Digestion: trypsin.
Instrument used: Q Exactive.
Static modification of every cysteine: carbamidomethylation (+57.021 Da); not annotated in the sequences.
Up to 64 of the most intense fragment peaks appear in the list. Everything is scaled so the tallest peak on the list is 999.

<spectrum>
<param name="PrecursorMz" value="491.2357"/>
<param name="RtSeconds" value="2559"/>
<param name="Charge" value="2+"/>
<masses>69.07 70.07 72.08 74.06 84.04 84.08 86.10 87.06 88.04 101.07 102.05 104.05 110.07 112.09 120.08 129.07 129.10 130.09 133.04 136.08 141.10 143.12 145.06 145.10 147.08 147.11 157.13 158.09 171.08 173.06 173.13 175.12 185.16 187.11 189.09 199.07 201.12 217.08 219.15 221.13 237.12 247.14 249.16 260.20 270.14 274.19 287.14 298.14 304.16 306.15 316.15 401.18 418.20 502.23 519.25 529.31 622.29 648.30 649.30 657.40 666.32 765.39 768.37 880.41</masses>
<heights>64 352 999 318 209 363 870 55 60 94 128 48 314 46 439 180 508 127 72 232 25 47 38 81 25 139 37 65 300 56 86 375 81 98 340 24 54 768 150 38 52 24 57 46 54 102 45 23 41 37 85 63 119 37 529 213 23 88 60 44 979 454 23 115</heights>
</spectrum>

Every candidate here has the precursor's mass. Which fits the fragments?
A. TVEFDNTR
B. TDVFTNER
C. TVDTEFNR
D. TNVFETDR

B, that is, TDVFTNER.

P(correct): 99%
Annotation:
Imm-V	72.08
a1	74.06
Imm-E-H2O	84.04
Imm-N	87.06
Imm-D	88.04
Imm-E	102.05
Imm-R-NH3	112.09
Imm-F	120.08
y1-NH3	158.09
y1	175.12
a2	189.09
b2-H2O	199.07
b2	217.08
VF-CO internal	219.15
VF internal	247.14
y2-NH3	287.14
b3-H2O	298.14
y2	304.16
b3	316.15
y3-NH3	401.18
y3	418.20
y4-NH3	502.23
y4	519.25
y5-H2O	648.30
y5-NH3	649.30
y5	666.32
y6	765.39
y7	880.41